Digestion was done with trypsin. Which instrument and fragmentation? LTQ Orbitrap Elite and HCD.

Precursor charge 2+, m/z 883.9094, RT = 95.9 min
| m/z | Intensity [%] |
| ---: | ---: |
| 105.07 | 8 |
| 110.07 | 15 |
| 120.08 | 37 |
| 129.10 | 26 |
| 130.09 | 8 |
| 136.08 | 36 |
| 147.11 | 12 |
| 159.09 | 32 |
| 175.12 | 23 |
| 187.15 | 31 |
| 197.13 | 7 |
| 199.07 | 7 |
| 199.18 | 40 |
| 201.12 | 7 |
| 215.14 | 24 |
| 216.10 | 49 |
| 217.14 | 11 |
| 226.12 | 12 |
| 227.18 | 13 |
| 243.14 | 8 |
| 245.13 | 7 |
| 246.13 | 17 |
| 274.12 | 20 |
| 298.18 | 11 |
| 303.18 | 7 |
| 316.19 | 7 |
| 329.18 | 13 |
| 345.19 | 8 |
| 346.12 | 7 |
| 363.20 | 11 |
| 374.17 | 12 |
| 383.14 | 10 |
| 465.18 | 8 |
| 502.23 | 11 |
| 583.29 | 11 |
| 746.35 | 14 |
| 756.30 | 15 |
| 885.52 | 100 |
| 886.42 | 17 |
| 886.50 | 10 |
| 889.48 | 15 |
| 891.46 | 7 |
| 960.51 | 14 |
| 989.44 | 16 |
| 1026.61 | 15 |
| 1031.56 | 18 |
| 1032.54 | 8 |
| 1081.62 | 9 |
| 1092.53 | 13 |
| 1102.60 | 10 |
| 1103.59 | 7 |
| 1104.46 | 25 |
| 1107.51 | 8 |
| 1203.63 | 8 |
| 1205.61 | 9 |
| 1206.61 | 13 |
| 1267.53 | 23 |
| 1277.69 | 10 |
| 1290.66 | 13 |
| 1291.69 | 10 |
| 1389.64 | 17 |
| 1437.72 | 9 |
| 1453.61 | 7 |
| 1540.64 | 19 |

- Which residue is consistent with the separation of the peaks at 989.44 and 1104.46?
  With a residue mass of 115.03, aspartate (D) matches the gap of 115.02.

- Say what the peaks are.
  {"imm. Y": 136.08, "imm. W": 159.09, "y_1": 175.12, "a_2": 199.18, "b_2": 227.18, "y_3-18": 345.19, "y_3": 363.20, "WYD internal": 465.18, "y_5": 583.29, "y_6": 746.35, "y_8": 989.44, "y_9": 1104.46, "y_10": 1267.53, "y_11": 1453.61, "y_12": 1540.64}

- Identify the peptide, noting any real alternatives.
  LISWYDNEYGYSTR (high)